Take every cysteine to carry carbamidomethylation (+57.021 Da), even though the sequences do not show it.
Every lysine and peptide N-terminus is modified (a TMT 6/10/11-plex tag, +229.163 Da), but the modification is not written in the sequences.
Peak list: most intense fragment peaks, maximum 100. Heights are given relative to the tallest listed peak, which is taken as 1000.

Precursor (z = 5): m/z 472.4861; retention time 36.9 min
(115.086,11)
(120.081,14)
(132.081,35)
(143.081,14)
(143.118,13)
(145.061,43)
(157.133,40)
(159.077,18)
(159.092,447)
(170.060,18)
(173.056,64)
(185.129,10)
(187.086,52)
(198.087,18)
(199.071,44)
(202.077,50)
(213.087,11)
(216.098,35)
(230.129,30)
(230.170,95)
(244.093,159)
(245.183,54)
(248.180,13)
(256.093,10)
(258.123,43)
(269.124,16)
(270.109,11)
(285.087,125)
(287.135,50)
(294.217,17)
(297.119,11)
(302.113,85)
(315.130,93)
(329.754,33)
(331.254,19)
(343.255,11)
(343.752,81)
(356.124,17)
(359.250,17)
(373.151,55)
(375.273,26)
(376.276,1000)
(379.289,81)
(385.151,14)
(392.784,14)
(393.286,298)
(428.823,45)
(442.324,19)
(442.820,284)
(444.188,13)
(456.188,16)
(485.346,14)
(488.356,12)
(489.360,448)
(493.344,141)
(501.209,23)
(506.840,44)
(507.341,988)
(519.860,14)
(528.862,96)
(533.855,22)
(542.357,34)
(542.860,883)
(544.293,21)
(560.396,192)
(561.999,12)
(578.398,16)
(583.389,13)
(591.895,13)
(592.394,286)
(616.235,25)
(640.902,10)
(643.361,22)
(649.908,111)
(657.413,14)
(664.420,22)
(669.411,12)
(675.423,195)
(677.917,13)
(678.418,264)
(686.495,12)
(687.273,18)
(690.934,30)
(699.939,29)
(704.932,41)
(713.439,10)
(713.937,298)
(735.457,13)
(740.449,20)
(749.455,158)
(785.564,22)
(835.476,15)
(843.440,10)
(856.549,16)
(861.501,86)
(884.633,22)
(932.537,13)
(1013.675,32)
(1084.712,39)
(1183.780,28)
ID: KVVVEAVN(deam)GAAWDALK [near certain, 99%]
Modifications: deamidation on N8
Formula: C100[13C]12H183N22[15N]3O29
Share of listed intensity explained: 83%
Backbone bonds with an ion: 15 of 15
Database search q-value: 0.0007
Measured neutral mass: 2357.394 Da
Order not shown by the fragments: none
Fragment ions: y1 (376.276); y2 (489.360); y2^2 (245.183); y3 (560.396); y4 (675.423); y5 (861.501); y6 (932.537); b1^2 (294.217); b2 (686.495); b2^2 (343.752); b3 (785.564); b3^2 (393.286); b4 (884.633); b4^2 (442.820); b5 (1013.675); b5^2 (507.341); b6 (1084.712); b6^2 (542.860); b7 (1183.780); b7^2 (592.394); b8^2 (649.908); b9^2 (678.418); b10^2 (713.937); b11^2 (749.455); y1-NH3 (359.250); y4-H2O (657.413); b6-H2O^2 (533.855); b7-H2O^2 (583.389); b8-H2O^2 (640.902); b9-H2O^2 (669.411); b10-H2O^2 (704.932); b11-H2O^2 (740.449); int(AA-CO) (115.086); int(AA) (143.081); int(N(deam)G-CO) (145.061); int(AL-CO) (157.133); int(N(deam)G) (173.056); int(AL) (185.129); int(AW-CO) (230.129); int(N(deam)GA) (244.093); int(AW) (258.123); int(WD) (302.113); int(N(deam)GAA) (315.130); int(AWD) (373.151); int(AAWD) (444.188); imm. W (159.092); intact tag (230.170)

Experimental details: The sample was sourced from Chryseobacterium sp. P567. Sample conditions: strain: WX1; material: cells; time: 24 h; medium: doxycycline degradation medium. Cleaved with trypsin. Instrument: Orbitrap Exploris 480 (fragmentation by HCD).